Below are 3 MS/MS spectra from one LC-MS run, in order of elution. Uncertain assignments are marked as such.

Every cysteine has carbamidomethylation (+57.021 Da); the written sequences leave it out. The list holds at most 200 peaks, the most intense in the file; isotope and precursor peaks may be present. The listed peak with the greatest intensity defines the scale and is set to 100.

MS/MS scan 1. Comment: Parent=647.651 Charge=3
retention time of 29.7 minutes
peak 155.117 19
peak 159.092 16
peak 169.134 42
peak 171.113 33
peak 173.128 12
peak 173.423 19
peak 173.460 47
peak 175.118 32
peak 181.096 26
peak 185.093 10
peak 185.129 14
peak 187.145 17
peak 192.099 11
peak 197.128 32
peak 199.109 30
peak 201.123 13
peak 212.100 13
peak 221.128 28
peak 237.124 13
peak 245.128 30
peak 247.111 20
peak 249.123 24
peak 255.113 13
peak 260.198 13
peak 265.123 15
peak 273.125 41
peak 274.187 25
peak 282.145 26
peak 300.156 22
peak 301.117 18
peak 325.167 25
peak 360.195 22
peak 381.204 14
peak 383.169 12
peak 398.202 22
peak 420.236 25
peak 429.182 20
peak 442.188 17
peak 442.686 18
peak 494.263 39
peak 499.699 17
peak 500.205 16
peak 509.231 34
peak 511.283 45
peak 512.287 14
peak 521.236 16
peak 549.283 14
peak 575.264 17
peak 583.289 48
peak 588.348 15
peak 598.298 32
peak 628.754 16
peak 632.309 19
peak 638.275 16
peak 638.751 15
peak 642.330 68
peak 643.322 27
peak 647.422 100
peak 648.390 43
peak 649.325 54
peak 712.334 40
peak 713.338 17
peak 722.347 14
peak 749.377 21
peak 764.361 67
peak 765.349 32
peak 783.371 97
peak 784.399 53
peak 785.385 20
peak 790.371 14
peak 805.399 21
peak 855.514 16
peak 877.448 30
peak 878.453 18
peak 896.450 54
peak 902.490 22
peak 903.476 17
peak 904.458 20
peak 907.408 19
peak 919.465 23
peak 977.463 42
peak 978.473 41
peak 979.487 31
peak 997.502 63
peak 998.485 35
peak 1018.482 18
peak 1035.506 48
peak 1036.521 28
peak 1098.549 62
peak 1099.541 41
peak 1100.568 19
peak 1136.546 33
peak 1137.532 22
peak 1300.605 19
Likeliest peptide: (+26)-KGADIMYTGTLDCWRK
Est. probability: 80%
Other candidates: -
Observed mass: 1939.931 Da
Peak identities:
* 155.12 = b1+
* 159.09 = immonium W
* 300.16 = internal-ADI
* 325.17 = y4++
* 398.20 = b4+
* 494.26 = b5-NH3+
* 511.28 = b5+
* 512.29 = b5+ 13C
* 632.31 = y4-NH3+
* 642.33 = b6+
* 649.33 = y4+
* 764.36 = y5+
* 805.40 = b7+
* 877.45 = y6+
* 878.45 = y6+ 13C
* 1018.48 = y8-NH3+
* 1035.51 = y8+
* 1136.55 = y9+

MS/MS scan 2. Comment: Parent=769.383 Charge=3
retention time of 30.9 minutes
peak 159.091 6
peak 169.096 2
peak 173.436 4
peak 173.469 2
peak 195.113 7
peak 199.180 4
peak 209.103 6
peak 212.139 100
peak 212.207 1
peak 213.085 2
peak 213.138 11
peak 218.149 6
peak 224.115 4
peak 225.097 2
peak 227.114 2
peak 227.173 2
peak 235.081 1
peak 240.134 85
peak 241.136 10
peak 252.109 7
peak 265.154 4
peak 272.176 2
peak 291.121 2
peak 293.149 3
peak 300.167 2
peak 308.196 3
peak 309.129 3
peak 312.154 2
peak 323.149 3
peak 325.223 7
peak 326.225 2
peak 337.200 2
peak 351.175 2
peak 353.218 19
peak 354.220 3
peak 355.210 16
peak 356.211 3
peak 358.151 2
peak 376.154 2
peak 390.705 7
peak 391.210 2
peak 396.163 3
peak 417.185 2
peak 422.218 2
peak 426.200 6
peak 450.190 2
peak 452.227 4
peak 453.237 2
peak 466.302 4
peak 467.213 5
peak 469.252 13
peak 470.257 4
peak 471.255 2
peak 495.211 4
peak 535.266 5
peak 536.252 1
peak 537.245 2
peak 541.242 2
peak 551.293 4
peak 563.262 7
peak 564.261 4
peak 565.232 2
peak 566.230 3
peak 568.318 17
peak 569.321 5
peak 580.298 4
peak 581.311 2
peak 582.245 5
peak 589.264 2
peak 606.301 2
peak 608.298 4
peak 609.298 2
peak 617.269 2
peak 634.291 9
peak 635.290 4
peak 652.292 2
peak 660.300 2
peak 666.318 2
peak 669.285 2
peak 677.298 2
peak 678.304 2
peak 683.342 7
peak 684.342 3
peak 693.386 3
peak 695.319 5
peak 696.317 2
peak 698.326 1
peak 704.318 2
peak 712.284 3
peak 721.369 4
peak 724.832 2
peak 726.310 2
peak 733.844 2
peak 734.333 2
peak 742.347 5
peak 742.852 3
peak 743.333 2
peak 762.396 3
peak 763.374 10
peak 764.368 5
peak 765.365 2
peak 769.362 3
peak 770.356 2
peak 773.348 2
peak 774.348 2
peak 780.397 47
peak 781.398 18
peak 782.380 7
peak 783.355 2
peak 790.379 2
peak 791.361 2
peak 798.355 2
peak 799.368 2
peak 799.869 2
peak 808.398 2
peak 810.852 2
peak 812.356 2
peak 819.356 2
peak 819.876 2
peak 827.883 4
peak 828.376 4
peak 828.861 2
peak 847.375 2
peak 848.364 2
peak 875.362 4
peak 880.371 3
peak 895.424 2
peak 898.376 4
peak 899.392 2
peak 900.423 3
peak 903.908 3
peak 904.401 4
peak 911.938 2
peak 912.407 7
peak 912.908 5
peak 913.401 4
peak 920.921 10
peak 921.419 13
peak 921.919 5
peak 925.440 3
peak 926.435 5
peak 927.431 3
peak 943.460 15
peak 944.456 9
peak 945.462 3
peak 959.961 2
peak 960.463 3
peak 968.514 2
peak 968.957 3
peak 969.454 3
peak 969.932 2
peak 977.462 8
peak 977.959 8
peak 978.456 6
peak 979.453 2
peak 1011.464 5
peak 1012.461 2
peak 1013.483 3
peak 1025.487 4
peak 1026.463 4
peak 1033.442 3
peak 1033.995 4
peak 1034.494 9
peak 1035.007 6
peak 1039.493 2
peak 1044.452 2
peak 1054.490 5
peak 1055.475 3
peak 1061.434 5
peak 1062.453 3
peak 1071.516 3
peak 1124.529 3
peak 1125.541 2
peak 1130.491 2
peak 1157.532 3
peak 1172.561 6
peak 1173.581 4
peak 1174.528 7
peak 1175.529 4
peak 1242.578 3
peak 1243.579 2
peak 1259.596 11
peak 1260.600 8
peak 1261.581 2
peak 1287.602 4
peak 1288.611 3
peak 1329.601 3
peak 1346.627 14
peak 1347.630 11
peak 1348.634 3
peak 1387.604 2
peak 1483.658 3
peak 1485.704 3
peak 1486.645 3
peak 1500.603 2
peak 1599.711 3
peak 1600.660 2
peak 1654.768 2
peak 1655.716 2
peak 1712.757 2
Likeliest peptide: (+26)-NVIIWGNHSSTQYPDVNHAK
Est. probability: 90%
Other candidates: -
Mods: an acetaldehyde adduct on the N-terminus | Share of listed intensity explained: 67% | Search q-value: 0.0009 | Observed mass: 2305.127 Da
Peak identities:
* 159.09 = immonium W
* 199.18 = internal-II-CO
* 209.10 = internal-HA
* 212.14 = a2+
* 213.09 = internal-PD
* 218.15 = y2+
* 224.12 = internal-NH-CO
* 225.10 = internal-HS
* 227.17 = internal-II
* 240.13 = b2+
* 241.14 = b2+ 13C
* 252.11 = internal-NH
* 309.13 = internal-GNH
* 312.15 = internal-PDV
* 325.22 = a3+
* 326.23 = a3+ 13C
* 337.20 = y3-H2O+
* 351.18 = internal-VNH
* 353.22 = b3+
* 354.22 = b3+ 13C
* 355.21 = y3+
* 356.21 = y3+ 13C
* 358.15 = internal-WGN
* 390.71 = y7++
* 391.21 = y7++ 13C
* 396.16 = internal-GNHS
* 426.20 = internal-PDVN
* 452.23 = y4-NH3+
* 466.30 = b4+
* 469.25 = y4+
* 470.26 = y4+ 13C
* 495.21 = internal-WGNH
* 551.29 = y5-NH3+
* 568.32 = y5+
* 569.32 = y5+ 13C
* 634.29 = internal-PDVNHA
* 635.29 = internal-PDVNHA 13C
* 666.32 = y6-NH3+
* 683.34 = y6+
* 684.34 = y6+ 13C
* 733.84 = y13-NH3++
* 742.35 = y13++
* 742.85 = y13++ 13C
* 762.40 = y7-H2O+
* 763.37 = precursor-H2O+++
* 780.40 = y7+
* 781.40 = y7+ 13C
* 799.37 = y14++
* 799.87 = y14++ 13C
* 819.36 = y15-NH3++
* 827.88 = y15++
* 912.41 = y16-NH3++
* 912.91 = y16-NH3++ 13C
* 920.92 = y16++
* 921.42 = y16++ 13C
* 921.92 = y16++ 13C2
* 925.44 = y8-H2O+
* 926.44 = y8-NH3+
* 927.43 = y8-NH3+ 13C
* 943.46 = y8+
* 944.46 = y8+ 13C
* 945.46 = y8+ 13C2
* 968.96 = y17-NH3++
* 969.45 = y17-NH3++ 13C
* 977.46 = y17++
* 977.96 = y17++ 13C
* 978.46 = y17++ 13C2
* 1025.49 = y18-NH3++
* 1034.00 = y18++
* 1034.49 = y18++ 13C
* 1054.49 = y9-NH3+
* 1071.52 = y9+
* 1172.56 = y10+
* 1242.58 = y11-NH3+
* 1243.58 = y11-NH3+ 13C
* 1259.60 = y11+
* 1260.60 = y11+ 13C
* 1329.60 = y12-NH3+
* 1346.63 = y12+
* 1347.63 = y12+ 13C
* 1348.63 = y12+ 13C2
* 1654.77 = y15+

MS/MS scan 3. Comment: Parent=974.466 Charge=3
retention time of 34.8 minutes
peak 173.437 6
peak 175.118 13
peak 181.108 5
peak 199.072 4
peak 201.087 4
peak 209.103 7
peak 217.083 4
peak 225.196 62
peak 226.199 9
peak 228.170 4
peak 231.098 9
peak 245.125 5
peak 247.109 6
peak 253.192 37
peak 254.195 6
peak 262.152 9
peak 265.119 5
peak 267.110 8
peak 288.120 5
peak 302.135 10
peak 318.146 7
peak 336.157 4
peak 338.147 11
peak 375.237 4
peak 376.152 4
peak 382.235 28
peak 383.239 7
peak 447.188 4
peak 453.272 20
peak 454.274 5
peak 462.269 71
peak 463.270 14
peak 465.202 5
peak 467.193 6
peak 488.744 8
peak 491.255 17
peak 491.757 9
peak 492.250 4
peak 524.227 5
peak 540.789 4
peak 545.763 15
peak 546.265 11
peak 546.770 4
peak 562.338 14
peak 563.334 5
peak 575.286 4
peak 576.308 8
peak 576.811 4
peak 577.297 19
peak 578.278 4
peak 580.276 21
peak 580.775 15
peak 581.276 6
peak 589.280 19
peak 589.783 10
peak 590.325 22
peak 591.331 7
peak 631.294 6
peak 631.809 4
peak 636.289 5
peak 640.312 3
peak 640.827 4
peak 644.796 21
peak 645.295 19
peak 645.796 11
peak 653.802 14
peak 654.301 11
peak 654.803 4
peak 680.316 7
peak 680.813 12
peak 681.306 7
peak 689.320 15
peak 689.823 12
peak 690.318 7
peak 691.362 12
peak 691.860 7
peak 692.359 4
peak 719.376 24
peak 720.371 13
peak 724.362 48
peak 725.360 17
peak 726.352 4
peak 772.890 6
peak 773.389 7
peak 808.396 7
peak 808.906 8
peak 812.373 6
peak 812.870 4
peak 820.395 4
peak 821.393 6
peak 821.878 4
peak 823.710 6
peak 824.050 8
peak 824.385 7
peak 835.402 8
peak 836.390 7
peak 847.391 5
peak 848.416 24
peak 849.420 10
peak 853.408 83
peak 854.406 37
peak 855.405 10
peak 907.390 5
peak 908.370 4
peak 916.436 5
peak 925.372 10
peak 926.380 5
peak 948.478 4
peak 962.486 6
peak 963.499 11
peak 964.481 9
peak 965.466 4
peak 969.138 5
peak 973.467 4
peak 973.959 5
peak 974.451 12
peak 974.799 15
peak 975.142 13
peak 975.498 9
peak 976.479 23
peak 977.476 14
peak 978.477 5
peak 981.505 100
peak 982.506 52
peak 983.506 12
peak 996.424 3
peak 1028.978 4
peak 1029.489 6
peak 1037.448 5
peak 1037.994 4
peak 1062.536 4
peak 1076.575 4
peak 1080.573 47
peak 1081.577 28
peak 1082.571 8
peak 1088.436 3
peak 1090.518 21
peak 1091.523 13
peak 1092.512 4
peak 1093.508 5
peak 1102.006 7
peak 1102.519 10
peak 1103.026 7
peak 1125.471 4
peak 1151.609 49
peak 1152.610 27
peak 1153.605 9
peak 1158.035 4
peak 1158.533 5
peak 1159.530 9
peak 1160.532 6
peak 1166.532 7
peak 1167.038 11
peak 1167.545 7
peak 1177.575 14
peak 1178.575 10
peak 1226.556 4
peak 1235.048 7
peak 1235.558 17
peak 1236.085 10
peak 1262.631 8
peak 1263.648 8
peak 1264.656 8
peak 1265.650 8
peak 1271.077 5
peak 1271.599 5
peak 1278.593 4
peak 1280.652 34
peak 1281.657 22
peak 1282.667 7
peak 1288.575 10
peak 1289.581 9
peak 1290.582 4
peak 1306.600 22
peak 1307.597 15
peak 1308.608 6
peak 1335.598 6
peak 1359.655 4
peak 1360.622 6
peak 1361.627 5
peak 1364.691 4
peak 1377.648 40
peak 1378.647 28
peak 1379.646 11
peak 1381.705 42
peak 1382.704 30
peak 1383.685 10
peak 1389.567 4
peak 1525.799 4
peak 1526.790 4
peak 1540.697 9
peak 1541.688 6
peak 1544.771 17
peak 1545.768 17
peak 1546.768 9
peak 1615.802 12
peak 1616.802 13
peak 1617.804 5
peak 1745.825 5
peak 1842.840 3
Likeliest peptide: (+26)-LLEAHEEQNSEAYTEAVKEFDSISR
Est. probability: 65%
Other candidates: -
Observed mass: 2920.376 Da
Peak identities:
* 175.12 = y1+
* 181.11 = internal-AH-CO
* 199.07 = internal-SE-H2O
* 201.09 = internal-EA
* 209.10 = internal-AH
* 217.08 = internal-SE
* 225.20 = a2+
* 226.20 = a2+ 13C
* 228.17 = internal-VK
* 231.10 = internal-TE
* 245.13 = y2-NH3+
* 247.11 = internal-YT-H2O
* 253.19 = b2+
* 254.20 = b2+ 13C
* 262.15 = y2+
* 265.12 = internal-YT
* 267.11 = internal-HE
* 288.12 = internal-SEA
* 302.14 = internal-TEA
* 318.15 = internal-AYT-H2O
* 336.16 = internal-AYT
* 338.15 = internal-EAH
* 375.24 = y3+
* 382.24 = b3+
* 383.24 = b3+ 13C
* 453.27 = b4+
* 454.27 = b4+ 13C
* 462.27 = y4+
* 463.27 = y4+ 13C
* 465.20 = internal-EAYT
* 467.19 = internal-EAHE
* 488.74 = b8++
* 491.26 = y8++
* 491.76 = y8++ 13C
* 540.79 = y9++
* 545.76 = b9++
* 546.27 = b9++ 13C
* 546.77 = b9++ 13C2
* 562.34 = a5+
* 576.31 = y10++
* 576.81 = y10++ 13C
* 577.30 = y5+
* 580.28 = b10-H2O++
* 580.78 = b10-H2O++ 13C
* 581.28 = b10-H2O++ 13C2
* 589.28 = b10++
* 589.78 = b10++ 13C
* 590.33 = b5+
* 591.33 = b5+ 13C
* 640.83 = y11++
* 644.80 = b11-H2O++
* 645.30 = b11-H2O++ 13C
* 645.80 = b11-H2O++ 13C2
* 653.80 = b11++
* 654.30 = b11++ 13C
* 654.80 = b11++ 13C2
* 680.32 = b12-H2O++
* 680.81 = b12-NH3++
* 689.32 = b12++
* 689.82 = b12++ 13C
* 690.32 = b12++ 13C2
* 691.36 = y12++
* 691.86 = y12++ 13C
* 692.36 = y12++ 13C2
* 719.38 = b6+
* 724.36 = y6+
* 725.36 = y6+ 13C
* 772.89 = y13++
* 773.39 = y13++ 13C
* 808.40 = y14++
* 812.37 = b14-H2O++
* 812.87 = b14-H2O++ 13C
* 835.40 = y7-H2O+
* 836.39 = y7-NH3+
* 847.39 = y22+++
* 848.42 = b7+
* 849.42 = b7+ 13C
* 853.41 = y7+
* 854.41 = y7+ 13C
* 855.41 = y7+ 13C2
* 916.44 = y16++
* 948.48 = a8+
* 963.50 = y8-H2O+
* 964.48 = y8-NH3+
* 976.48 = b8+
* 977.48 = b8+ 13C
* 978.48 = b8+ 13C2
* 981.51 = y8+
* 982.51 = y8+ 13C
* 983.51 = y8+ 13C2
* 1028.98 = y18-NH3++
* 1029.49 = y18-NH3++ 13C
* 1080.57 = y9+
* 1081.58 = y9+ 13C
* 1082.57 = y9+ 13C2
* 1090.52 = b9+
* 1091.52 = b9+ 13C
* 1093.51 = y19-NH3++
* 1102.01 = y19++
* 1151.61 = y10+
* 1152.61 = y10+ 13C
* 1153.61 = y10+ 13C2
* 1158.04 = y20-NH3++
* 1158.53 = y20-NH3++ 13C
* 1159.53 = b10-H2O+
* 1160.53 = b10-H2O+ 13C
* 1166.53 = y20++
* 1167.04 = y20++ 13C
* 1167.55 = y20++ 13C2
* 1226.56 = y21-NH3++
* 1262.63 = y11-H2O+
* 1278.59 = a11+
* 1280.65 = y11+
* 1281.66 = y11+ 13C
* 1282.67 = y11+ 13C2
* 1288.58 = b11-H2O+
* 1289.58 = b11-H2O+ 13C
* 1290.58 = b11-H2O+ 13C2
* 1306.60 = b11+
* 1307.60 = b11+ 13C
* 1308.61 = b11+ 13C2
* 1377.65 = b12+
* 1378.65 = b12+ 13C
* 1379.65 = b12+ 13C2
* 1381.71 = y12+
* 1382.70 = y12+ 13C
* 1540.70 = b13+
* 1541.69 = b13+ 13C
* 1544.77 = y13+
* 1545.77 = y13+ 13C
* 1546.77 = y13+ 13C2
* 1615.80 = y14+
* 1616.80 = y14+ 13C
* 1617.80 = y14+ 13C2

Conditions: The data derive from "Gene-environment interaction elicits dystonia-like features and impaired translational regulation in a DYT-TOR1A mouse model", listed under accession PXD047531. Species: Mus musculus. The sample: material: cerebral cortex; treatment: naive (no nerve injury); fraction: 5. Proteolysis was carried out with trypsin. Run on Orbitrap Fusion, fragmented with HCD.